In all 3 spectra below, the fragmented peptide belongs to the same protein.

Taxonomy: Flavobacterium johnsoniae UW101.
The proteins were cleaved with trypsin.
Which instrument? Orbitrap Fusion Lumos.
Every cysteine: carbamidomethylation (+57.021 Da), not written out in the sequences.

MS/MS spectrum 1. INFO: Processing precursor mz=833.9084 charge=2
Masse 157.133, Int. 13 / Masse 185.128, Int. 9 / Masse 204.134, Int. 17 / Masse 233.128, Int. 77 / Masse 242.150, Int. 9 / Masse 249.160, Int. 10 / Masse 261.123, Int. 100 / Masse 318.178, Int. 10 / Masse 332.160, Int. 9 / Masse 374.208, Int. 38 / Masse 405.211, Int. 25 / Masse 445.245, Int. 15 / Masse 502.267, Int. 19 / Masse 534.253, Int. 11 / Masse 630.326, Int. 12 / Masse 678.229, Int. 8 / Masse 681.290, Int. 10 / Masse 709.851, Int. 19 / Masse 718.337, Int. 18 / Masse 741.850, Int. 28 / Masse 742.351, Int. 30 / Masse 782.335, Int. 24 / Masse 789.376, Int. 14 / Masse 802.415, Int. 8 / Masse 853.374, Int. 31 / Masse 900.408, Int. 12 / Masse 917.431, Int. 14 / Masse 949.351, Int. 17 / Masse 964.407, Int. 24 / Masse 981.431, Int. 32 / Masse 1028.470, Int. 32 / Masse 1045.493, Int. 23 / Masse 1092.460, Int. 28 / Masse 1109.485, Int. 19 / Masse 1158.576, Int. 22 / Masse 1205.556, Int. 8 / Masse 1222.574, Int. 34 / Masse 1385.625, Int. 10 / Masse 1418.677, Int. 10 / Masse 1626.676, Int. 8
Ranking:
1. LAPYLQQATM(+15.99)ESNGK | 0.99
Annotation: 157.133 = a2, 185.128 = b2, 204.134 = y2, 233.128 = int. PY-CO, 242.150 = int. LQ, 261.123 = int. PY, 318.178 = y3, 332.160 = int. APY, 374.208 = int. PYL, 405.211 = y4, 445.245 = b4, 502.267 = int. PYLQ, 534.253 = y5, 630.326 = int. PYLQQ, 681.290 = y6, 709.851 = y13-CH4SO++, 718.337 = y7-CH4SO, 741.850 = y13++, 742.351 = y13++ iso1, 782.335 = y7, 789.376 = y8-CH4SO, 853.374 = y8, 917.431 = y9-CH4SO, 964.407 = y9-NH3, 981.431 = y9, 1045.493 = y10-CH4SO, 1092.460 = y10-NH3, 1109.485 = y10, 1158.576 = y11-CH4SO, 1205.556 = y11-NH3, 1222.574 = y11, 1385.625 = y12

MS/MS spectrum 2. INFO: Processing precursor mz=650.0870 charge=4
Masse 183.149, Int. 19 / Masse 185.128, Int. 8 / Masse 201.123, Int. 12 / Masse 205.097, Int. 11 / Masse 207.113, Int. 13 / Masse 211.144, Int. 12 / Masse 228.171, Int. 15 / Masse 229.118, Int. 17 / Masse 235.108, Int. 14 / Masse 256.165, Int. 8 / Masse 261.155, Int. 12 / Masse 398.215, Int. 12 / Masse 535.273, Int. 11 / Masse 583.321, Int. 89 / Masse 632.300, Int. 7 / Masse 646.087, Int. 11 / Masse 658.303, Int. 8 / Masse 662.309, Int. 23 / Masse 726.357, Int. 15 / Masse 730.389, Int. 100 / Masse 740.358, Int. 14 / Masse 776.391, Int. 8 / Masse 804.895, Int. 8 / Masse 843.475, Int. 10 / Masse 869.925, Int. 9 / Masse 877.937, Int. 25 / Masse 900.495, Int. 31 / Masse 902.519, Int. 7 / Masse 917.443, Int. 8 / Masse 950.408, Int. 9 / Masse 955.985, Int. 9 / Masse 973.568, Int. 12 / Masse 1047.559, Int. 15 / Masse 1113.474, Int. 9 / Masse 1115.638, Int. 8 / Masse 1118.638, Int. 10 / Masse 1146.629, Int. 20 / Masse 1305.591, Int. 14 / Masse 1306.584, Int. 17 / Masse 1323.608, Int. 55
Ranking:
1. RIPTDFIGFVKPLYGNEDHHNK | 0.99
Annotation: 183.149 = int. IP-CO, 205.097 = int. GF, 211.144 = int. IP, 228.171 = int. VK, 261.155 = y2, 398.215 = y3, 535.273 = y4, 583.321 = b5, 662.309 = y11++, 726.357 = y12++, 730.389 = b6, 843.475 = b7, 877.937 = y15++, 900.495 = b8, 950.408 = y8, 1047.559 = b9, 1113.474 = y9, 1118.638 = a10, 1146.629 = b10, 1305.591 = y11-H2O, 1306.584 = y11-NH3, 1323.608 = y11

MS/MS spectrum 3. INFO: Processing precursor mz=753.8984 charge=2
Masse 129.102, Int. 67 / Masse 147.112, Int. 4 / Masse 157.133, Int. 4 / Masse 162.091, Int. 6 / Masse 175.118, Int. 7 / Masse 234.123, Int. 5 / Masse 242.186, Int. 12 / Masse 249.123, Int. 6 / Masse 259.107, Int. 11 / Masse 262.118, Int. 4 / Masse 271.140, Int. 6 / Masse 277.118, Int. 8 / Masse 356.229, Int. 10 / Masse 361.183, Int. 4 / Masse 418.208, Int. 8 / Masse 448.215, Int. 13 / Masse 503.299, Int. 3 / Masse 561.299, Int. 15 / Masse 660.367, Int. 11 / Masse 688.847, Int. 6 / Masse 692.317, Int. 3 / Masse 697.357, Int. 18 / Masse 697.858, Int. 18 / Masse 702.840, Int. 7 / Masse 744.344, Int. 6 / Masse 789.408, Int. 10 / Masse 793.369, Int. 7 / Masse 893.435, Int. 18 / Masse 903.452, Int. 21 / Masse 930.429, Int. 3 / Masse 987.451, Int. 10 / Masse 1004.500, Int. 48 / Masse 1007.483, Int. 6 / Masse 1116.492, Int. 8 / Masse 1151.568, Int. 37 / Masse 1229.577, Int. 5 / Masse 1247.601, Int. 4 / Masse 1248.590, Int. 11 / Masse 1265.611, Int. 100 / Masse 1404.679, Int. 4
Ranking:
1. IKNFTNEVISGER | 0.99
Annotation: 175.118 = y1, 234.123 = int. NF-CO, 242.186 = b2, 249.123 = int. FT, 262.118 = int. NF, 356.229 = b3, 361.183 = y3, 448.215 = y4, 503.299 = b4, 561.299 = y5, 660.367 = y6, 688.847 = y12-NH3++, 697.357 = y12++, 697.858 = y12++ iso1, 789.408 = y7, 903.452 = y8, 1004.500 = y9, 1151.568 = y10, 1247.601 = y11-H2O, 1248.590 = y11-NH3, 1265.611 = y11

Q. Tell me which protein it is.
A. Glucose-6-phosphate isomerase (pgi, A5FLZ7).

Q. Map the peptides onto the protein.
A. IKNFTNEVISGER (128-140), LAPYLQQATMESNGK (345-359), RIPTDFIGFVKPLYGNEDHHNK (398-419).

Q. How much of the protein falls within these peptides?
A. Together they cover 50 out of 547 residues (9%).